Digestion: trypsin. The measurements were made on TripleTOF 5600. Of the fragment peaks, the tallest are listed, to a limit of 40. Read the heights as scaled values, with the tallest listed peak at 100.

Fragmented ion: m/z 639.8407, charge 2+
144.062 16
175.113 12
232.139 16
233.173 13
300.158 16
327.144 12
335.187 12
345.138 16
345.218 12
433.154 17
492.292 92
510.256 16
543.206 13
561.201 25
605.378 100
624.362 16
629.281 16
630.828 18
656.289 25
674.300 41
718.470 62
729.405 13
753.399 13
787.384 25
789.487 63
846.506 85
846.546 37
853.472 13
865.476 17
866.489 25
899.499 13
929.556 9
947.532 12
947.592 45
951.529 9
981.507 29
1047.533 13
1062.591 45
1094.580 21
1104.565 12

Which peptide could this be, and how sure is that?
DTDTGALLFIGR (0.99)

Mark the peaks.
232.139 [y(2)] | 345.218 [y(3)] | 492.292 [y(4)] | 605.378 [y(5)] | 718.470 [y(6)] | 789.487 [y(7)] | 846.506 [y(8)] | 1062.591 [y(10)] | 433.154 [b(4)] | 674.300 [b(7)] | 787.384 [b(8)] | 1047.533 [b(10)] | 1104.565 [b(11)] | 929.556 [y(9)-H2O] | 543.206 [b(6)-H2O] | 656.289 [b(7)-H2O] | 630.828 [precursor-H2O++] | 345.138 [internal-DTGA]

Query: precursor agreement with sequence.
The deviation from the calculated m/z of 639.8381 is +4.1 ppm.